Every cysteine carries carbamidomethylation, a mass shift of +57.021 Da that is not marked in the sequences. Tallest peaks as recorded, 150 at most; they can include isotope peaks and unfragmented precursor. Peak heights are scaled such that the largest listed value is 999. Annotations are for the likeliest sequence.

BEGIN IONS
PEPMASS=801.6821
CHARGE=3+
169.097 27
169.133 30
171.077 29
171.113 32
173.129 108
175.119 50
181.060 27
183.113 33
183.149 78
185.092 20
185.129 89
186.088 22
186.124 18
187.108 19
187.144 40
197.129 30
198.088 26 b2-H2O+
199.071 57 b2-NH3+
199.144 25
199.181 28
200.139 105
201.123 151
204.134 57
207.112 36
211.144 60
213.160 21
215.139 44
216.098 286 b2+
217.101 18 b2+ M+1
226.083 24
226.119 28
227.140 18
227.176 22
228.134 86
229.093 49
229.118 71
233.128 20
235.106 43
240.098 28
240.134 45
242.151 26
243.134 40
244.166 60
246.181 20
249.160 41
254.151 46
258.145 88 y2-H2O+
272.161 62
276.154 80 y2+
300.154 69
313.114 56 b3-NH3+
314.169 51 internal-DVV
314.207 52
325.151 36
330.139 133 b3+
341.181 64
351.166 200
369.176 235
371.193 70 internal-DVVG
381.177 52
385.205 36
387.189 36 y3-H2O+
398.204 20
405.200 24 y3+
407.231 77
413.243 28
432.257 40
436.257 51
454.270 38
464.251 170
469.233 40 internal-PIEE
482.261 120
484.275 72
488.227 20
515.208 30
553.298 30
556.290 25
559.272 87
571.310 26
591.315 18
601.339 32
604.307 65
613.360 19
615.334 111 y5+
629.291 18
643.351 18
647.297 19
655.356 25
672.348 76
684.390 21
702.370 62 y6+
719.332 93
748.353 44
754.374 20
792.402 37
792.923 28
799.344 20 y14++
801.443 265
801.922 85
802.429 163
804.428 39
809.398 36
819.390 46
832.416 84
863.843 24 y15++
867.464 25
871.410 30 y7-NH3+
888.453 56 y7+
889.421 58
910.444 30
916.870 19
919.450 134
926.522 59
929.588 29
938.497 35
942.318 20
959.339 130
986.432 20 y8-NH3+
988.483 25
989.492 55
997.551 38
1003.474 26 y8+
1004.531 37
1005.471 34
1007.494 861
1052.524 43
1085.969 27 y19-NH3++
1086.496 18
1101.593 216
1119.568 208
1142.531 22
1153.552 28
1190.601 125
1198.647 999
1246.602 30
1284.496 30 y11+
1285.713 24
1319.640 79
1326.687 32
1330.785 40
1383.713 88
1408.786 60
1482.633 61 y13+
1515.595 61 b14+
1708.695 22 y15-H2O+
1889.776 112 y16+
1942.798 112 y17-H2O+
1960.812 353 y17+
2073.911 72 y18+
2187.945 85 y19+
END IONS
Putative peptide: TNNIAYEDVVGGEDWSPIEEK and a calcium ion in place of two protons (+37.947 Da), position not fixed by the fragments (prob. 0.90)
Species: Mus musculus

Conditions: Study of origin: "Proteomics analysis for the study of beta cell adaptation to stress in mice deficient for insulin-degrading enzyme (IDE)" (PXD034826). The sample under study is from Mus musculus. Sample details: strain: NOD; material: pancreatic islets. Protease used: trypsin. MS instrument: timsTOF. Note that fragments of known charge are reported as if singly charged.